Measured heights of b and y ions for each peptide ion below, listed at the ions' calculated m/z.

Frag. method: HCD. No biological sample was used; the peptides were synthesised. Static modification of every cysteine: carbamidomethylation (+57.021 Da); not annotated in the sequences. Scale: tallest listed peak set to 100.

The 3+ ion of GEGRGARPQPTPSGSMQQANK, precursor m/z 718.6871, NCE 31
147.113 5 y1
261.156 9 y2
332.193 6 y3
342.680 1 b7^2
460.251 2 y4
524.248 1 y10^2
554.286 1 b11^2
588.310 1 y5
646.329 1 b13^2
674.839 2 b14^2
718.355 21 b15^2
719.350 100 y6
783.876 17 b16^2
847.905 15 b17^2
863.404 1 y8
877.934 1 y17^2
911.934 11 b18^2
947.453 9 b19^2
950.436 1 y9
955.984 1 y18^2
1004.474 7 b20^2
1047.489 3 y10

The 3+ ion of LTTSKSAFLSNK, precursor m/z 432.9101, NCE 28
147.113 15 y1
215.139 24 b2
261.156 10 y2
266.160 3 b5^2
348.188 21 y3
447.756 14 y8^2
461.272 16 y4
491.272 22 y9^2
541.796 100 y10^2
592.320 95 y11^2
608.340 10 y5
679.377 8 y6
766.409 27 y7
836.451 4 b8
894.504 7 y8

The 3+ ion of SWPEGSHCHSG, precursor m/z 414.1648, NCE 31
163.071 19 y2
274.119 62 b2
299.114 3 y5^2
300.130 31 y3
371.140 16 y7^2
435.662 11 y8^2
460.161 31 y4
484.188 100 y9^2
577.228 2 y10^2
597.220 18 y5
684.252 8 y6
741.273 63 y7
870.316 45 y8

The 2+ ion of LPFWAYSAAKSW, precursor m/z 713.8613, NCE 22
205.097 20 y1
211.144 26 b2
292.129 64 y2
358.213 31 b3
420.224 21 y3
491.261 14 y4
535.259 2 y9^2
544.292 24 b4
562.298 11 y5
568.300 7 b10^2
608.793 21 y10^2
611.816 61 b11^2
615.329 29 b5
649.330 33 y6
657.319 100 y11^2
778.392 17 b6
812.394 38 y7
865.424 7 b7
883.431 39 y8
936.461 8 b8
1007.499 23 b9
1069.510 23 y9
1135.594 24 b10
1216.579 20 y10
1222.625 10 b11
1313.631 5 y11

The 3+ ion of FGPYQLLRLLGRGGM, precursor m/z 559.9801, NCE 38
150.058 4 y1
205.097 6 b2
430.250 5 y8^2
477.224 8 y5
486.792 9 y9^2
543.334 22 y10^2
590.308 5 y6
607.364 61 y11^2
688.895 100 y12^2
703.392 6 y7
737.422 52 y13^2
765.932 81 y14^2